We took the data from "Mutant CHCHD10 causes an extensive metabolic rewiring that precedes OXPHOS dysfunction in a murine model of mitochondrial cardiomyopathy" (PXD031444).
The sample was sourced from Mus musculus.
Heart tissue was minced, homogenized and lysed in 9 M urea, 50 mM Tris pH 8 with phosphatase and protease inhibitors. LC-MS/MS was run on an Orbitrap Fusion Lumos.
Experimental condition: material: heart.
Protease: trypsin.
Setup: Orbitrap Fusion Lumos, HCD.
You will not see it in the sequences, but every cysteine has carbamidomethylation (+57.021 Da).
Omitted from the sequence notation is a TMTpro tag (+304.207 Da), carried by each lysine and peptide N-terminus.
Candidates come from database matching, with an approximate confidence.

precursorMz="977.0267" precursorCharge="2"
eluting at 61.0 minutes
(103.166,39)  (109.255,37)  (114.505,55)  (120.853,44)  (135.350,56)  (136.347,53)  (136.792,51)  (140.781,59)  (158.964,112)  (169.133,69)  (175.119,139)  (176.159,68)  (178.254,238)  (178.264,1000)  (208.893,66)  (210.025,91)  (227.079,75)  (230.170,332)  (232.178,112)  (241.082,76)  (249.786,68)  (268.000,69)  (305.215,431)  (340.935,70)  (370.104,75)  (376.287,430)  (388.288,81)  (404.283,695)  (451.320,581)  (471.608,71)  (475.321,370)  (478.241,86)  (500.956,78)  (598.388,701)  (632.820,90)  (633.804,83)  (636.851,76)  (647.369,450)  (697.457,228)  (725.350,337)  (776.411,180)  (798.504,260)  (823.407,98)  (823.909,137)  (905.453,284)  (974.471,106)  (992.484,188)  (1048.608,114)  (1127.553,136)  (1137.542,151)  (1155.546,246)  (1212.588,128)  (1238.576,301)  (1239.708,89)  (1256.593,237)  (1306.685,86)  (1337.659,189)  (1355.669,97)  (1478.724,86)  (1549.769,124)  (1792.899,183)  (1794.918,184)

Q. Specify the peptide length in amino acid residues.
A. Residue count: 12.

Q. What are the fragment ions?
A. {"y1 +K": 451.320, "y2 +F": 598.388, "y3 +V": 697.457, "y4 +T": 798.504, "y6 +SY": 1048.608, "y8 +EE": 1306.685, "y10 +GD": 1478.724, "y11 +A": 1549.769, "b1 +V": 404.283, "b2 +A": 475.321, "b4 +GD": 647.369, "b5 +E": 776.411, "b6 +E": 905.453, "b7 +S": 992.484, "b8 +Y": 1155.546, "b9 +T": 1256.593, "b10 +V": 1355.669, "b7-H2O": 974.471, "b8-H2O": 1137.542, "b9-H2O": 1238.576, "b10-H2O": 1337.659, "a1": 376.287, "a8": 1127.553, "cleaved tag": 305.215}

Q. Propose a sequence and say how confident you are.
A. VAGDEESYTVFK, probability 99%

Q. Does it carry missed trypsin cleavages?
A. Missed cleavages: none.

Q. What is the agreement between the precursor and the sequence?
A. Referenced to the computed m/z of 977.0267, the error is 0.0 ppm.

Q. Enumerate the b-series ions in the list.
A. b1, b2, b4, b5, b6, b7, b8, b9 and b10.